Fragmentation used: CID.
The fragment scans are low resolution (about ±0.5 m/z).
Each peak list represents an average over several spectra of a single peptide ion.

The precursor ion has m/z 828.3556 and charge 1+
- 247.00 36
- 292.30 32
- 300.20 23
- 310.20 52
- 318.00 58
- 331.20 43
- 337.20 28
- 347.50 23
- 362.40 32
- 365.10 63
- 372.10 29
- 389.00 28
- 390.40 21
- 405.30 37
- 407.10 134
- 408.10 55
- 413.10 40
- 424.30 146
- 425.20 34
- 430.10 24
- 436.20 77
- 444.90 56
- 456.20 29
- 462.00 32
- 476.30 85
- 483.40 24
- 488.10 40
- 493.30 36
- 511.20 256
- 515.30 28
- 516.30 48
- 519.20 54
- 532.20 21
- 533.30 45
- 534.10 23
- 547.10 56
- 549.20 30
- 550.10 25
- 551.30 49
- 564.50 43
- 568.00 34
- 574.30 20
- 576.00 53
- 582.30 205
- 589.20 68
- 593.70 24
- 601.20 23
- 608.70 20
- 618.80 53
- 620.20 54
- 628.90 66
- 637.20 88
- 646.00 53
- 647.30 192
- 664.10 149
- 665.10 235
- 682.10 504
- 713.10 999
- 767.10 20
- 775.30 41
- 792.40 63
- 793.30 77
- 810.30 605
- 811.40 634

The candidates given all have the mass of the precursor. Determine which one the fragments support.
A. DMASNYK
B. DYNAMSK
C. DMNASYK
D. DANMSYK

(A)
Ion matches (b and y): 10 for A, 5 for B, 6 for C and 4 for D.

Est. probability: 0.99
Assignments: y3-NH3 = 407.10 | y3 = 424.30 | y3 iso1 = 425.20 | y4 = 511.20 | y5 = 582.30 | b6-H2O = 664.10 | b6 = 682.10 | y6 = 713.10 | prec-H2O = 810.30 | prec-NH3 = 811.40